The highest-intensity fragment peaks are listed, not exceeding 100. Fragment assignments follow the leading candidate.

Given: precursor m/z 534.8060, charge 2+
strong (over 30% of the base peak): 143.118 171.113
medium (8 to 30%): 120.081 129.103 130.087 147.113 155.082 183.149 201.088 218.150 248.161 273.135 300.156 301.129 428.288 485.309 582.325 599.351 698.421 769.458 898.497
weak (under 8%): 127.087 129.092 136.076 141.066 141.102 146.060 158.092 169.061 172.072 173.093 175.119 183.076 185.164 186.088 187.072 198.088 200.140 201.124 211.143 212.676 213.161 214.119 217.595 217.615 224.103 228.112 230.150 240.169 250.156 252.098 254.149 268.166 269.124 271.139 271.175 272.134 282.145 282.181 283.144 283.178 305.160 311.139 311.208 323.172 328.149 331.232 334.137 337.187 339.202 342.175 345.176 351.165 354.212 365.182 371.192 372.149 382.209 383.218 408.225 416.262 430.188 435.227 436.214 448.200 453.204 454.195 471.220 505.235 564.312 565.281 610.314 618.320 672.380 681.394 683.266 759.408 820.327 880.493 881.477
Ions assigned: y1 at 147.11 | y2 at 218.15 | y3 at 331.23 | y4 at 428.29 | y5 at 485.31 | y6 at 599.35 | y7 at 698.42 | y8 at 769.46 | y9 at 898.50 | b2 at 171.11 | b3 at 300.16 | b4 at 371.19 | y1-H2O at 129.10 | y1-NH3 at 130.09 | y2-H2O at 200.14 | y2-NH3 at 201.12 | y6-NH3 at 582.33 | y7-NH3 at 681.39 | y9-H2O at 880.49 | y9-NH3 at 881.48 | b3-H2O at 282.15 | a2 at 143.12 | internal GP-CO at 127.09 | internal GP at 155.08 | internal NG at 172.07 | internal EA-CO at 173.09 | internal EA-H2O at 183.08 | internal PI-CO at 183.15 | internal EA at 201.09 | internal PI at 211.14 | internal VN at 214.12 | internal GPI at 268.17 | internal NGP at 269.12 | internal VNG at 271.14 | internal PIA at 282.18 | internal GPIA at 339.20 | internal AVNG at 342.18 | internal NGPI at 382.21
Candidates, best first:
- AVEAVNGPIAK (prob. 0.99)
Monoisotopic mass: 1067.5975 Da; Backbone bonds with an ion: 9 of 10; Taxon: Proteus mirabilis; Order not fixed by the main ion series: A1-V2

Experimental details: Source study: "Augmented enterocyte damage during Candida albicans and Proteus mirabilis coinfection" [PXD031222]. Species listed for the study: Candida albicans and Proteus mirabilis HI4320. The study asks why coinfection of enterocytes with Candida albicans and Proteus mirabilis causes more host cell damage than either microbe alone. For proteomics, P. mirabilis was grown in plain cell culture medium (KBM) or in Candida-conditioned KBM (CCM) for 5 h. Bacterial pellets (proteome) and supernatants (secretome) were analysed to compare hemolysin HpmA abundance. Conditions of this sample: strain: HI4320; medium: KBM cell culture medium; treatment: none (unconditioned medium); time: 5 h. Digestion protease: trypsin. Mass spectrometer used: Q Exactive HF.